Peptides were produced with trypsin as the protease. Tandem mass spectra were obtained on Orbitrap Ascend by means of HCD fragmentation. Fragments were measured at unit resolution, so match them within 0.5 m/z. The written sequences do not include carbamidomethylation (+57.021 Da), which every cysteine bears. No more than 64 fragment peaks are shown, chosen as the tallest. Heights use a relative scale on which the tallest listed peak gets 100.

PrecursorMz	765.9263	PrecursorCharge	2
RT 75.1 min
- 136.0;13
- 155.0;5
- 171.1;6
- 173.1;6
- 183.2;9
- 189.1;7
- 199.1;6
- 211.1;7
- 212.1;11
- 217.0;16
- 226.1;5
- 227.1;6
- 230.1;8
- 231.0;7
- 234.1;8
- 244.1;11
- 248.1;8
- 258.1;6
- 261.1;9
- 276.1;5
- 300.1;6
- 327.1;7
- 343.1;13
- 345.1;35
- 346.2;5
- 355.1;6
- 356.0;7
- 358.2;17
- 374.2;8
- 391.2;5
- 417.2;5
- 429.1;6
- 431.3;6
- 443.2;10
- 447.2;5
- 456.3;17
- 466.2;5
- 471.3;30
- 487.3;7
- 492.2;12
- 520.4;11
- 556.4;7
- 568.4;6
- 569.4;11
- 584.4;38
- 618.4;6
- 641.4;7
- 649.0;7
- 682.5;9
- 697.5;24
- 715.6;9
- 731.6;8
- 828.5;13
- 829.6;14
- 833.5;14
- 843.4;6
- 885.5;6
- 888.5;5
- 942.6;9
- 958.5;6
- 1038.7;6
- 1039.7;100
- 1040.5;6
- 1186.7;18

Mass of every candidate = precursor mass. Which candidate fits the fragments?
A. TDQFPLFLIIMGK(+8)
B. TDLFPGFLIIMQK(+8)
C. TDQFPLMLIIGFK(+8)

A fits best.

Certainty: 0.99
Ions assigned: y1 155.0, a2 189.1, b2-H2O 199.1, y2 212.1, b2 217.0, b3-H2O 327.1, y3 343.1, b3 345.1, y4 456.3, b4 492.2, y9^2 520.4, y5 569.4, y6 682.5, y12^2 715.6, y7 829.6, y8 942.6, y9 1039.7, y10 1186.7